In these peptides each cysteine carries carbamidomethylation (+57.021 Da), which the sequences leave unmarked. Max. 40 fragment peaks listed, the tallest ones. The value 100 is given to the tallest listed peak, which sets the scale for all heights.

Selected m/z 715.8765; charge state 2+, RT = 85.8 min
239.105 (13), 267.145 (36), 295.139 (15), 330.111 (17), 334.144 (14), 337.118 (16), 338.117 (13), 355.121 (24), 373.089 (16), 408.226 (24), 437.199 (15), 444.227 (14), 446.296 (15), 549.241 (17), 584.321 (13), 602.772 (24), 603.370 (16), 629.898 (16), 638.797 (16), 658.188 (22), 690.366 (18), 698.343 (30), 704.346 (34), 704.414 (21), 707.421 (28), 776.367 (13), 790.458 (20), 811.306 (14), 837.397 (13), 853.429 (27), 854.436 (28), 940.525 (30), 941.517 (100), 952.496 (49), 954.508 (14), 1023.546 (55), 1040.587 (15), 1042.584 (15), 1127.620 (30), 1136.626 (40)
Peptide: FFLAVYDEISVK
Est. probability: 99%
Error: -7.6 ppm; Intensity explained: 32%; Bond coverage: 6 of 11; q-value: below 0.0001; Order taken from the database: D7-E8, I9-K12
Ion assignments: 446.296 [y4]; 690.366 [y6]; 853.429 [y7]; 952.496 [y8]; 1023.546 [y9]; 1136.626 [y10]; 295.139 [b2]; 408.226 [b3]; 267.145 [a2]; 854.436 [y7+i]

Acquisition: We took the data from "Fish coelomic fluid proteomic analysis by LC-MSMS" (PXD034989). Protease for the digest: trypsin. Note that the instrument was timsTOF Pro.